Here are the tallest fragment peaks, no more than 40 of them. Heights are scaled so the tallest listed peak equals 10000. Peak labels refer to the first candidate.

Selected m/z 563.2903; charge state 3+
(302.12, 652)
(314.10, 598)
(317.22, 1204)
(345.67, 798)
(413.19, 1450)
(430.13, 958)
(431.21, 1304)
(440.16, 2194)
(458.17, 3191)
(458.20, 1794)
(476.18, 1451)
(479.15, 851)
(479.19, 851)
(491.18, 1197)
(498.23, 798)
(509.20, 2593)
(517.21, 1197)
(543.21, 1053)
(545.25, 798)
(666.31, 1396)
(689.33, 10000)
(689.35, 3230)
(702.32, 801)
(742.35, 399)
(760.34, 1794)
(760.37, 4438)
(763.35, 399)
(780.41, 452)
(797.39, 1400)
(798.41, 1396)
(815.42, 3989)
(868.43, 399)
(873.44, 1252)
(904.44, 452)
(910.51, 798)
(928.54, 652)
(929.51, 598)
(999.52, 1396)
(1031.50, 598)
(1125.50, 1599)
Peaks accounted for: 689.33 = y6, 760.37 = y7, 815.42 = b8, 797.39 = b8-H2O, 999.52 = b10, 873.44 = y8, 317.22 = y3, 1031.50 = y10, 742.35 = y7-H2O
Putative IDs:
  LSVDEISAIAPC(cam)DGLK (prob. 0.90)
PTMs: carbamidomethylation on C12 | Formula: C72H122N18O26S | Theoretical neutral mass: 1686.8498 Da | Intensity explained: 40% | Backbone bonds with an ion: 5 of 15 | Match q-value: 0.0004 | Protein: EF-hand domain-containing protein (D915_004311, A0A4E0RAB7) | Protein positions: 28-43 | Order taken from the database: L1-I6, S7-A8, P11-D13, G14-K16

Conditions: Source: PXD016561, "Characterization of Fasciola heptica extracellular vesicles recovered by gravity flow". The biological source of the sample is Fasciola hepatica. Extracellular vesicles from 5 h adult worm excretory-secretory culture, concentrated by gravity flow dialysis (1000 kDa) and 0.2 µm filtered; in-solution trypsin digestion, C18 stage tip, nanoLC-ESI-MS/MS on Orbitrap Fusion, Mascot/Scaffold search. Conditions of this sample: material: extracellular vesicles from excretory-secretory products; time: adult stage, 5 h culture; extract: gravity flow dialysis isolation. The protein sample was treated with trypsin for digestion.